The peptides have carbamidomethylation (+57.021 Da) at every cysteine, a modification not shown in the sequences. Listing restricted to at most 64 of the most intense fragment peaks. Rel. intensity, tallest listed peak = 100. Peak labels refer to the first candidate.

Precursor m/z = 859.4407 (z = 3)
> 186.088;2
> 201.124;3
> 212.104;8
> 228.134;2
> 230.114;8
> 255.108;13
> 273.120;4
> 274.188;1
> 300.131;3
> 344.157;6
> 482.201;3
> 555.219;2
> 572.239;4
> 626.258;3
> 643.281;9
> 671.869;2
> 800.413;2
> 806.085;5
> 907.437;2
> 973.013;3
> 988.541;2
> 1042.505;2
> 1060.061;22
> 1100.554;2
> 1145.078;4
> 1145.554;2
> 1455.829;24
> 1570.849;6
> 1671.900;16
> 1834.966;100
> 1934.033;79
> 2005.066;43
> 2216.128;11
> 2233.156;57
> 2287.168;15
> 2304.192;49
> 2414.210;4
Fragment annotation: 671.869: y12 2+ | 1455.829: y13 | 1570.849: y14 | 1671.900: y15 | 1834.966: y16 | 1934.033: y17 | 2005.066: y18 | 1060.061: y19 2+ | 2233.156: y20 | 2304.192: y21 | 273.120: b2 | 344.157: b3 | 572.239: b5 | 643.281: b6 | 2216.128: y20-NH3 | 2287.168: y21-NH3 | 255.108: b2-H2O | 555.219: b5-NH3 | 626.258: b6-NH3 | 186.088: int AN | 201.124: int IS | 212.104: int SAA-H2O | 230.114: int SAA | 300.131: int ANN
Best candidate: (carb)-TQANNAVYTDISAAQLVEEAIRR, probability 35%
Measured neutral mass: 2575.300 Da

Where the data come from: Derived from Pseudomonas aeruginosa BWHPSA046. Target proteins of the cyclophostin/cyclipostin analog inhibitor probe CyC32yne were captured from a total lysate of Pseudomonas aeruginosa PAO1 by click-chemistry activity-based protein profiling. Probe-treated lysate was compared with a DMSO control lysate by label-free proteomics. Sample conditions: strain: PAO1; material: total cell lysate; extract: streptavidin enrichment of desthiobiotin-clicked proteins. Protein digestion was performed with trypsin. Acquisition was done on Q Exactive Plus. Fragment peaks have been charge-reduced to 1+ wherever their charge could be determined.